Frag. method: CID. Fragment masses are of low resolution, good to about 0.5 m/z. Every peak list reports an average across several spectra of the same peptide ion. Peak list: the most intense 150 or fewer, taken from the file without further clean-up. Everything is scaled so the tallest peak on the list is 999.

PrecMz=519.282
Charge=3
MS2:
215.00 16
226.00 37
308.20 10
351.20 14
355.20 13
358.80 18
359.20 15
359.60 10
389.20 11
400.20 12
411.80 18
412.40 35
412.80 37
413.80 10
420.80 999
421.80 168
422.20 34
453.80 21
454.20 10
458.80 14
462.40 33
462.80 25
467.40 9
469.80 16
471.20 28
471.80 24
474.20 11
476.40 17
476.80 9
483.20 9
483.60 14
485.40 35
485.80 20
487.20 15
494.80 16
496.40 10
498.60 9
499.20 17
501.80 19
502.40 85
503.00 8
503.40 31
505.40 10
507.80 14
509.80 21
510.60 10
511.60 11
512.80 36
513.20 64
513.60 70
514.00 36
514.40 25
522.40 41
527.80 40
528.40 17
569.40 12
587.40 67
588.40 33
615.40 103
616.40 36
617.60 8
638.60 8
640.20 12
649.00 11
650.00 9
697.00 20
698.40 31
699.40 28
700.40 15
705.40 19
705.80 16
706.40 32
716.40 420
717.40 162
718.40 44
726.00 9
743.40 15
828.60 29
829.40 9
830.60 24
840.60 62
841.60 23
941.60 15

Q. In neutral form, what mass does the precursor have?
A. Neutral mass = 3 × (m/z − 1.00728) = 1554.824 Da.

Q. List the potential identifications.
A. KTEDLEPQINQLK
P(correct): 99%

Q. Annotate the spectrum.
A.
- y7^2+, 420.80
- b6, 716.40
- b6 iso1, 717.40
- y5, 615.40
- y4, 502.40
- b5, 587.40
- y7, 840.60
- b9^2+, 527.80
- y5 iso1, 616.40
- b5 iso1, 588.40
- b6-18, 698.40
- y7 iso1, 841.60

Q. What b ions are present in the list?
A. b5, b6 and b9.

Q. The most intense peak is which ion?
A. Peak at m/z 420.80, assigned y7^2+: the last 7 residues (PQINQLK), charge 2+.

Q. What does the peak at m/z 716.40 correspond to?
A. The signal at m/z 716.40 corresponds to b6, namely the first 6 residues (KTEDLE), charge 1+.

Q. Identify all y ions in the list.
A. y4, y5 and y7.